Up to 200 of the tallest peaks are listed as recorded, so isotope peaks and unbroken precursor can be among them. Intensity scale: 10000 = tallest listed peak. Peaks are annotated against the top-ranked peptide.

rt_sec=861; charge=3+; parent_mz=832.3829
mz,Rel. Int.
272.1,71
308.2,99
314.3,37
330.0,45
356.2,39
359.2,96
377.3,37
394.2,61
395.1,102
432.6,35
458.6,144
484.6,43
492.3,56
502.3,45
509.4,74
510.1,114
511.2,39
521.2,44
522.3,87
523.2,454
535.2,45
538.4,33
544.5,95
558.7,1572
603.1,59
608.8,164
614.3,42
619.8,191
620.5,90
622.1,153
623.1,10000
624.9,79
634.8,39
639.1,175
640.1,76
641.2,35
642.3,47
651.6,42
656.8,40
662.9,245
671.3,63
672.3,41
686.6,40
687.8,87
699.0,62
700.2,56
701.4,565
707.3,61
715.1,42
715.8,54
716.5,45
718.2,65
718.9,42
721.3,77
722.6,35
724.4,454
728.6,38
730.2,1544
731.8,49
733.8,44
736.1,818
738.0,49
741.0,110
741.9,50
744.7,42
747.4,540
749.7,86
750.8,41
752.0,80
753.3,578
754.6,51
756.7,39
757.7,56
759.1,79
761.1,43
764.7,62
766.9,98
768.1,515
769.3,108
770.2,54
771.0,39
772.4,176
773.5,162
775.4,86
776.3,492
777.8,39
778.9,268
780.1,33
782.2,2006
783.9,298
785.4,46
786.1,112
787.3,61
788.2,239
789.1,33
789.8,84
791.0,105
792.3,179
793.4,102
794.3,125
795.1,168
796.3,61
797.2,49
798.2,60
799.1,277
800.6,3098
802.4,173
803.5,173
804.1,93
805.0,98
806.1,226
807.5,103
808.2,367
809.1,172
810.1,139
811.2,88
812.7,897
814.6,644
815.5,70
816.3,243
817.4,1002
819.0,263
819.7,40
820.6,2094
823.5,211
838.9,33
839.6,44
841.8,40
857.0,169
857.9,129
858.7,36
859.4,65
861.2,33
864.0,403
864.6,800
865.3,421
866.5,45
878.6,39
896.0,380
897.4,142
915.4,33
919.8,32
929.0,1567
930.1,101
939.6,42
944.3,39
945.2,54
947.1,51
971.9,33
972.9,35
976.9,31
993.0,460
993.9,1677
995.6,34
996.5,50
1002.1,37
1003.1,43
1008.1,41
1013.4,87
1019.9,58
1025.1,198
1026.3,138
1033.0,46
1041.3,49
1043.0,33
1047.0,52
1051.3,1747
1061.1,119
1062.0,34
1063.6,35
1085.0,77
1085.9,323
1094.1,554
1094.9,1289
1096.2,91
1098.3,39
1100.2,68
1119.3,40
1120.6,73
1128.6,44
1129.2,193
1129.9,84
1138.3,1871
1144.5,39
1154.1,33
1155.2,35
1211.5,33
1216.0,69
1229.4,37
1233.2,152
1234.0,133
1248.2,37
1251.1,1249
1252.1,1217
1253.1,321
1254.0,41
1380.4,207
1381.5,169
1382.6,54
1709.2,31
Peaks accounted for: 558.7 -> b6++, 623.1 -> b7++, 736.1 -> b9++, 768.1 -> y7+, 769.3 -> y7+ 13C, 800.6 -> b10++, 864.6 -> b11++, 929.0 -> b12++, 993.9 -> b13++, 1051.3 -> b14++, 1094.9 -> b15++, 1138.3 -> b16++, 1380.4 -> y12+, 1381.5 -> y12+ 13C
Best match: [TMT6plex]-AK[TMT6plex]EQEAEPEEQEEDSSSD
Conf.: almost certain
PTMs: a TMT 6/10/11-plex tag on the N-terminus and a TMT 6/10/11-plex tag on K2; Share of listed intensity explained: 46%; Backbone bonds with an ion: 10 of 17; Protein: Microfibrillar-associated protein 1 (MFAP1, P55081); Protein's organism: Homo sapiens; Cleavage: one end was not made by the enzyme

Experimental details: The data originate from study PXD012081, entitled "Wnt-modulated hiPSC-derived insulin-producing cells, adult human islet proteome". The analysed material came from Homo sapiens. Sample conditions: run type: fraction series; material: hiPSC-derived pancreatic endocrine cells and adult pancreatic islets (mixed in TMT pool); extract: basic pH reversed-phase peptide fraction. The proteins were cleaved with trypsin. Recorded with CID fragmentation (instrument: Orbitrap Fusion). Expect fragment mass errors of up to 0.5 m/z.